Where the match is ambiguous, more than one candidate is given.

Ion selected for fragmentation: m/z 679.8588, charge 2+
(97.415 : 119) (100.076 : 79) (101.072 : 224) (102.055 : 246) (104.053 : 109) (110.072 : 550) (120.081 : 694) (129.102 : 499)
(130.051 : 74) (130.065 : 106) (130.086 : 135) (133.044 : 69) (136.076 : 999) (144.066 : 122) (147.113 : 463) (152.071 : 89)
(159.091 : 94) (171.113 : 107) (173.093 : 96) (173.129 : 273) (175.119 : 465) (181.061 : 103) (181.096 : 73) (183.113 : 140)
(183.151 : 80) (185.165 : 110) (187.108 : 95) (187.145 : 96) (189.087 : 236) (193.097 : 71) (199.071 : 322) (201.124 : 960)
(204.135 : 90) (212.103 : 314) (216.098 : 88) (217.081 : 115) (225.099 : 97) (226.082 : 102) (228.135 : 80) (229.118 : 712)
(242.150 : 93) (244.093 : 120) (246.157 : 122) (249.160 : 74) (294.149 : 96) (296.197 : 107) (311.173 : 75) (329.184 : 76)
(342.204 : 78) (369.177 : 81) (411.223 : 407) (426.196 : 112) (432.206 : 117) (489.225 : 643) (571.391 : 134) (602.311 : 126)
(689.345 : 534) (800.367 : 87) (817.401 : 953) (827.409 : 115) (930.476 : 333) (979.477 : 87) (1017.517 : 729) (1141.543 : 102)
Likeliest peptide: LDISIQSLGPC[+57.0215]R
Match confidence: high, 99%
Could also be: nothing close
Theoretical neutral mass: 1357.7024 Da
Precursor error: +0.5 ppm
Backbone bonds with an ion: 9 of 11
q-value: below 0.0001
Order taken from the database: L1-D2, P10-C11
Marked peaks: imm. Q at 101.072; imm. C(cam) at 133.044; int LG at 171.113; y1+ at 175.119; a2+ at 201.124; int QS at 216.098; b2+ at 229.118; int IQ at 242.150; int SIQ-H2O at 311.173; int SIQ at 329.184; b3+ at 342.204; b4-H2O+ at 411.223; y3+ at 432.206; y4+ at 489.225; y5+ at 602.311; y6+ at 689.345; y7-NH3+ at 800.367; y7+ at 817.401; y8+ at 930.476; y9+ at 1017.517

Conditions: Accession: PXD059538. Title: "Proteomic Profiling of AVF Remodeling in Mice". The sample derives from Mus musculus. The study examines early vascular remodeling after arteriovenous fistula (AVF) creation in mice. Inferior vena cava tissue was collected at postoperative day 7 from AVF and sham-operated male mice and profiled by proteomics to find differentially expressed proteins and pathways. Recorded for this sample: material: inferior vena cava tissue; time: postoperative day 7. Proteins were proteolysed with trypsin. The mass spectrometer was Q Exactive HF.